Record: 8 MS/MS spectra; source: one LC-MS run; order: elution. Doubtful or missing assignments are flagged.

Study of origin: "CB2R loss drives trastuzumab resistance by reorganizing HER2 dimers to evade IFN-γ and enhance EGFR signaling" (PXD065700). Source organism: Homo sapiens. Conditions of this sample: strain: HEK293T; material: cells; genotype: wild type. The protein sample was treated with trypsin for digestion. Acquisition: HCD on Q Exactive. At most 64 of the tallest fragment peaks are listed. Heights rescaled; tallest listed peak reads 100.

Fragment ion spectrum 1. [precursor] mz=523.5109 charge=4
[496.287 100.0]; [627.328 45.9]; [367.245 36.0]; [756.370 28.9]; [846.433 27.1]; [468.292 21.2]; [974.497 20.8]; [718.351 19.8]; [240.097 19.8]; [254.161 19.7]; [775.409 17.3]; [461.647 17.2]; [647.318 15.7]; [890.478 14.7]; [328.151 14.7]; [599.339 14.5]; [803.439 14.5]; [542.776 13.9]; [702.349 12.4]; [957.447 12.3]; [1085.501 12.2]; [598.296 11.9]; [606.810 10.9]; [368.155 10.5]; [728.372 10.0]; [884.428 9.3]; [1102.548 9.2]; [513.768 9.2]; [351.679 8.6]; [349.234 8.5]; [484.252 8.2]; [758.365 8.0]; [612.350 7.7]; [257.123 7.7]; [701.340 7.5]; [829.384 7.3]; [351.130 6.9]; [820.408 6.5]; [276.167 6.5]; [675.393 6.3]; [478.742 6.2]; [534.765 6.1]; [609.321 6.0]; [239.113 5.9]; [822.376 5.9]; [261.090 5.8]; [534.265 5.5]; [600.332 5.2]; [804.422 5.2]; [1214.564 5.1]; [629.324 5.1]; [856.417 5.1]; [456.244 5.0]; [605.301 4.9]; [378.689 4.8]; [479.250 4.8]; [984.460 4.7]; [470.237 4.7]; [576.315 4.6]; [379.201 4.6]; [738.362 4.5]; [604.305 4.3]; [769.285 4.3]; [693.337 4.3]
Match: RPLEMEQQQAYRPE[Carbamidomethyl]MK, 0.20; or RPLEMEQQQAYRPEM[Carbamidomethyl]K, 0.15
Localization is not certain.
Matched peaks under the best match:
  254.16 b2
  349.23 b3-H2O
  367.25 b3
  378.69 b6++
  468.29 a4
  496.29 b4
  609.32 b5-H2O
  627.33 b5
  728.37 a6
  738.36 b6-H2O
  756.37 b6
  884.43 b7

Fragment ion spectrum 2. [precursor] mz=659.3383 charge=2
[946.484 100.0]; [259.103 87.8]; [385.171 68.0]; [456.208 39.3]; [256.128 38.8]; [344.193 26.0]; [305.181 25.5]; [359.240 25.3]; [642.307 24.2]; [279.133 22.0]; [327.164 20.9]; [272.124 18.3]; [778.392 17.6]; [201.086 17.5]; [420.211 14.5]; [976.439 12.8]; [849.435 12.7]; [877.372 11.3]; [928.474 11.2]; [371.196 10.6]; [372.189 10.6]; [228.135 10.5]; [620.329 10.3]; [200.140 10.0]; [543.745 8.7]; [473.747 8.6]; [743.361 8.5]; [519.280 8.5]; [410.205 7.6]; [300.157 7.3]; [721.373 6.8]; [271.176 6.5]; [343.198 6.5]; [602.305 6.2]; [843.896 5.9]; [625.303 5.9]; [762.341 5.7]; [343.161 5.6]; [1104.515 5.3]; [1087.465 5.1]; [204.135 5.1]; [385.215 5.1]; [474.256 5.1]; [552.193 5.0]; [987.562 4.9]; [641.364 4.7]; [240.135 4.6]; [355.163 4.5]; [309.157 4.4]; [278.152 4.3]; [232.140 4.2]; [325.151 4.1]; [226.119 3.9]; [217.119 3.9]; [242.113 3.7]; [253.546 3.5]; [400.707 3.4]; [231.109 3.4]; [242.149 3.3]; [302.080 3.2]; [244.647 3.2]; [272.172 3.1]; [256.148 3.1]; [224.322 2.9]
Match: no confident match

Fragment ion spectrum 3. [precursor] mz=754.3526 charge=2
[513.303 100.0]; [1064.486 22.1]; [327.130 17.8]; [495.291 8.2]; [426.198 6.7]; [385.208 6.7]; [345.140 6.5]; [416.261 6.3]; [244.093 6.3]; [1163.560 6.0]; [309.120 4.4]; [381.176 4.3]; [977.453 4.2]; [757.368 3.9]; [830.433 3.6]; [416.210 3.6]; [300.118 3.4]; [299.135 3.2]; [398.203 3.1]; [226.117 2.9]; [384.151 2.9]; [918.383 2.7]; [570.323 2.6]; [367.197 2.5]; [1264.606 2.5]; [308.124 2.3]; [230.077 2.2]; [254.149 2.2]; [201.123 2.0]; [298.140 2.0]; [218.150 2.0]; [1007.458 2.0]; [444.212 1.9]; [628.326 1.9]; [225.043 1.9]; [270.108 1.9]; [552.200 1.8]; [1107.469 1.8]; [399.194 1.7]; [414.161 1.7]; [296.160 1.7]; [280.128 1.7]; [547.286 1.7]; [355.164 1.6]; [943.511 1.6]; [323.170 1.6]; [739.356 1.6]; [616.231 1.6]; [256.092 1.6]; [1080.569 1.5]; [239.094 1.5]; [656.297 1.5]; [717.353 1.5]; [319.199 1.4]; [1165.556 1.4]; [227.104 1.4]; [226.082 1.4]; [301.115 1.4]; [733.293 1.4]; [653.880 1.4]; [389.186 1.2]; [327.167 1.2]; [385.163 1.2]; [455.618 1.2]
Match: GDATVSYE[Carbamidomethyl]DPPTAK, 0.35
Matched peaks:
  201.12 y2-NH3
  218.15 y2
  226.08 b3-H2O
  244.09 b3
  296.16 PPT internal
  319.20 y3
  327.13 b4-H2O
  345.14 b4
  367.20 PPTA internal
  399.19 y7-NH3++
  426.20 b5-H2O
  444.21 b5
  495.29 y5-H2O
  513.30 y5
  628.33 y6
  977.45 y8
  1064.49 y9
  1163.56 y10
  1264.61 y11

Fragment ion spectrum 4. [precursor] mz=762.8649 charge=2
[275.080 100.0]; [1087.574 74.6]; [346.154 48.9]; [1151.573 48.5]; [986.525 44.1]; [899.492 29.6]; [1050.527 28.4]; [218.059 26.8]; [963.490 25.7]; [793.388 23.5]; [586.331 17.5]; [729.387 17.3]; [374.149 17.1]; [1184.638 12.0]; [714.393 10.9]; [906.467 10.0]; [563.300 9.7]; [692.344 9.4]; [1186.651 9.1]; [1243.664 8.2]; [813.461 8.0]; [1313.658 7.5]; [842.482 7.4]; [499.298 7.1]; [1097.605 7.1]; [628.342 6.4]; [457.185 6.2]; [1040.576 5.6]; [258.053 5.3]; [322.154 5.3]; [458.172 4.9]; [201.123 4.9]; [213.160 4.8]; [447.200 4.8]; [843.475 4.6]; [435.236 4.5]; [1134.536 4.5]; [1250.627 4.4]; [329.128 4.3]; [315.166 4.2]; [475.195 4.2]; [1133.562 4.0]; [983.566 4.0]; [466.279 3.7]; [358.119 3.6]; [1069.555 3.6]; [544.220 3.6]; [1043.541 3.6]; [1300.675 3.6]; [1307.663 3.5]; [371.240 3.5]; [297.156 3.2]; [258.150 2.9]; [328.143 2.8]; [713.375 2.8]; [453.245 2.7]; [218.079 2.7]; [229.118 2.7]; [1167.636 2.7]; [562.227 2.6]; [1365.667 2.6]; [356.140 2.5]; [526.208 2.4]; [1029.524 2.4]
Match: C[Carbamidomethyl]GGVTSGLTEQLM[Oxidation]R, 0.99
From protein: Cytotoxic granule associated RNA binding protein TIA1 (TIA1, P31483)
Residues whose order the peaks leave open: C1-G2, M13-R14
Matched peaks:
  201.12 VT internal
  218.06 b2
  275.08 b3
  315.17 GGVT internal
  322.15 y2
  346.15 a4
  356.14 b4-H2O
  371.24 y3-CH4SO
  374.15 b4
  435.24 y3
  447.20 a5
  457.19 b5-H2O
  475.20 b5
  499.30 y4-CH4SO
  544.22 b6-H2O
  562.23 b6
  563.30 y4
  628.34 y5-CH4SO
  692.34 y5
  729.39 y6-CH4SO
  793.39 y6
  899.49 y8-CH4SO
  906.47 y7
  963.49 y8
  986.53 y9-CH4SO
  1050.53 y9
  1087.57 y10-CH4SO
  1133.56 y10-H2O
  1134.54 y10-NH3
  1151.57 y10
  1243.66 y12-CH4SO
  1250.63 y11
  1300.68 y13-CH4SO
  1307.66 y12

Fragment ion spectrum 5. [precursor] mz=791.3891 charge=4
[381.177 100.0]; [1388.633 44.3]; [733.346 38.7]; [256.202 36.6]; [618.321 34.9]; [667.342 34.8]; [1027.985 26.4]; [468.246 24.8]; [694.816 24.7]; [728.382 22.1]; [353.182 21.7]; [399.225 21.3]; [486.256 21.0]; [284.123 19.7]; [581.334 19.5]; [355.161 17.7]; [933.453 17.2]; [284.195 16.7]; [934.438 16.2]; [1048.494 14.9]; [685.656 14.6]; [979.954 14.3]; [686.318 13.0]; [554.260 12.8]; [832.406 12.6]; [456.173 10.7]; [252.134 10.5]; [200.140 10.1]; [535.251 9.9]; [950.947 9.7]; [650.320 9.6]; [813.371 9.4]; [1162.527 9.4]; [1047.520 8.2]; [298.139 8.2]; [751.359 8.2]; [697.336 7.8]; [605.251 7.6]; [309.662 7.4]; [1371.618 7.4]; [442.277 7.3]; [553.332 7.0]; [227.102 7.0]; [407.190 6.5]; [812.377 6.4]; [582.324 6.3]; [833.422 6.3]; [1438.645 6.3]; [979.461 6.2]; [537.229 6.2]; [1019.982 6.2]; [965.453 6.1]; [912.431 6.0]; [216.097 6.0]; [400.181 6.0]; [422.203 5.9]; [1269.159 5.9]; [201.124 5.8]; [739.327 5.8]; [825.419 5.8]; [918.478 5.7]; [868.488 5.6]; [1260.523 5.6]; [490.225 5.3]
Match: [Carbamidomethyl]-LLDSLEPPGEPGPSTNIPENDTVDGREEK, 0.70
Matched peaks:
  201.12 SL internal
  216.10 TN internal
  227.10 EP internal
  252.13 PPG internal
  256.20 a2
  284.12 PGE internal
  284.20 b2
  309.66 y5++
  381.18 EPPG internal
  399.23 b3
  400.18 PSTN internal
  456.17 PEND internal
  468.25 b4-H2O
  486.26 b4
  535.25 PPGEPG internal
  554.26 PGPSTN internal
  581.33 b5-H2O
  618.32 y5
  685.66 y19+++
  686.32 y12-NH3++
  694.82 y12++
  728.38 b6
  733.35 y6
  751.36 y13++
  812.38 y23+++
  825.42 b7
  832.41 y7
  933.45 y8
  950.95 y17++
  979.46 y18++
  1027.99 y19++
  1048.49 y9
  1162.53 y10
  1371.62 y12-NH3
  1388.63 y12

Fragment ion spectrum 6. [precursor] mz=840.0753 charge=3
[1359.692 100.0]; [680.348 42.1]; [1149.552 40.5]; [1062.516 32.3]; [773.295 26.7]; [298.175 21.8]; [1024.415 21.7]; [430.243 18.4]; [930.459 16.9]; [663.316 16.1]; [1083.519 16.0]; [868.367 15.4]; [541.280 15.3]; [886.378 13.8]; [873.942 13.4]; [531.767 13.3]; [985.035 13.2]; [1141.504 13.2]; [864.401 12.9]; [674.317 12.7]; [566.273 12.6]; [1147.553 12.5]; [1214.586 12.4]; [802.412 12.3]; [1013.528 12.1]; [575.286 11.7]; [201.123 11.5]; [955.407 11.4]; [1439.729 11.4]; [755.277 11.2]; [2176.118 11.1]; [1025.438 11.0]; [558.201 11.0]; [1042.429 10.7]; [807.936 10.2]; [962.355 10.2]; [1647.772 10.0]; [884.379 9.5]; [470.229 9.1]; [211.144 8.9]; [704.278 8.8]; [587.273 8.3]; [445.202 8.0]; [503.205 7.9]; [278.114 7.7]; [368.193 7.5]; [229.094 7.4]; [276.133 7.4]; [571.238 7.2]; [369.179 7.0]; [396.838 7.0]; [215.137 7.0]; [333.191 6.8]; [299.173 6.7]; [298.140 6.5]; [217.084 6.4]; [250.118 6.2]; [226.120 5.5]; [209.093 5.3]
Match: [Carbamidomethyl]-APSEEDSLSSVPISPYKDEPWK, 0.70
Matched peaks:
  201.12 SL internal
  211.14 PI internal
  217.08 SE internal
  226.12 b2
  298.18 PIS internal
  333.19 y2
  430.24 y3
  531.77 y8++
  541.28 y4-H2O
  558.20 PSEED internal
  566.27 y9-H2O++
  571.24 b5
  575.29 y9++
  674.32 y5
  680.35 y11++
  755.28 b7-H2O
  773.30 b7
  802.41 y6
  868.37 b8-H2O
  886.38 b8
  955.41 b9-H2O
  1042.43 b10-H2O
  1062.52 y8
  1141.50 b11-H2O
  1149.55 y9
  1359.69 y11

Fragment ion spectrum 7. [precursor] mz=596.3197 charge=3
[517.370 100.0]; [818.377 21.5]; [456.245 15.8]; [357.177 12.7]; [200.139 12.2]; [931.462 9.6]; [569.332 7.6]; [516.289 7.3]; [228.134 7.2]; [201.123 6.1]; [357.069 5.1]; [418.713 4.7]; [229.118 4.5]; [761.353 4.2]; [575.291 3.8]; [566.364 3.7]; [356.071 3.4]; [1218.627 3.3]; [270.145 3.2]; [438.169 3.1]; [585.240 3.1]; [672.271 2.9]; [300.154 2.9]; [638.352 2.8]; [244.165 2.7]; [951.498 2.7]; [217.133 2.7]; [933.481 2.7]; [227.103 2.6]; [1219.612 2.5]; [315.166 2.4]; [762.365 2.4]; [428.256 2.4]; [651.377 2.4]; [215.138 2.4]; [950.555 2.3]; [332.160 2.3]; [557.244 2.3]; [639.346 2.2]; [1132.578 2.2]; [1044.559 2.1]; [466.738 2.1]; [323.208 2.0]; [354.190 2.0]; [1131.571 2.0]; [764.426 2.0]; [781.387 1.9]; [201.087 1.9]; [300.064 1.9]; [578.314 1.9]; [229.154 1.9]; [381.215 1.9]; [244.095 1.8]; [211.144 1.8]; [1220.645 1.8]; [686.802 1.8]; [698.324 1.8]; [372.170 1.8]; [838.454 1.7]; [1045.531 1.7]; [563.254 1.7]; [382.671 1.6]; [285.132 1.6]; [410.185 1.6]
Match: [Carbamidomethyl]-VAEVLSSLLGGEGHFSK, 0.75
Matched peaks:
  200.14 a2
  228.13 b2
  244.10 GGE internal
  300.15 AEV internal
  357.18 b3
  372.17 y7-H2O++
  381.22 y3
  456.25 b4
  569.33 b5
  575.29 y5
  638.35 b6-H2O
  761.35 y7
  818.38 y8
  838.45 b8-H2O
  931.46 y9
  1044.56 y10
  1131.57 y11
  1132.58 y11 iso1
  1218.63 y12

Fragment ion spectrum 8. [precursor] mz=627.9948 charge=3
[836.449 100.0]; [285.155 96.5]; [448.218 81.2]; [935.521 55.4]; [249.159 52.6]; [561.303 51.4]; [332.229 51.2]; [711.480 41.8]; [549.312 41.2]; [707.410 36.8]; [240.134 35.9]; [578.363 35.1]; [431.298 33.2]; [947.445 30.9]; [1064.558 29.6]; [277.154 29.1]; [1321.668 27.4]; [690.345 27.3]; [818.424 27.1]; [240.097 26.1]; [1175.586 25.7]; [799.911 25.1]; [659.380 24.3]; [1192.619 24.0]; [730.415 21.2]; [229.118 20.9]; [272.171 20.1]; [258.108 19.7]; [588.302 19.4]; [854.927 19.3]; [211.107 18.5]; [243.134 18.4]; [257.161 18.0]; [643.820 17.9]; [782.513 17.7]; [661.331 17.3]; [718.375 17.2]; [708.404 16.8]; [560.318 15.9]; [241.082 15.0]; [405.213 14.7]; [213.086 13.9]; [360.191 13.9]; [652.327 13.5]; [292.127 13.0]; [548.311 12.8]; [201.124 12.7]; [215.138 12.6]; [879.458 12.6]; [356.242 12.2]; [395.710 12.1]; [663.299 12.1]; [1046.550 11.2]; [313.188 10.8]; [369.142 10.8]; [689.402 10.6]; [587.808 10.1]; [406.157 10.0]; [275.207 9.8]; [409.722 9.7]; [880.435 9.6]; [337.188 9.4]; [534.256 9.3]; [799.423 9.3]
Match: [Carbamidomethyl]-VQYLEQEVEEFVGKK, 0.75
Matched peaks:
  201.12 EV-CO internal
  211.11 EV-H2O internal
  215.14 LE-CO internal
  229.12 EV internal
  240.10 EQ-H2O internal
  243.13 LE internal
  249.16 YL-CO internal
  257.16 a2
  258.11 EQ internal
  275.21 y2
  277.15 YL internal
  285.16 b2
  292.13 QY internal
  332.23 y3
  405.21 QYL internal
  406.16 EEF internal
  409.72 y7-H2O++
  431.30 y4
  448.22 b3
  534.26 QYLE internal
  561.30 b4
  578.36 y5
  587.81 y10-H2O++
  588.30 y10-NH3++
  652.33 y11-H2O++
  661.33 y11++
  689.40 y6-H2O
  690.35 b5
  707.41 y6
  836.45 y7
  854.93 y14-NH3++
  935.52 y8
  947.45 b7
  1046.55 y9-H2O
  1064.56 y9
  1175.59 y10-NH3
  1192.62 y10
  1321.67 y11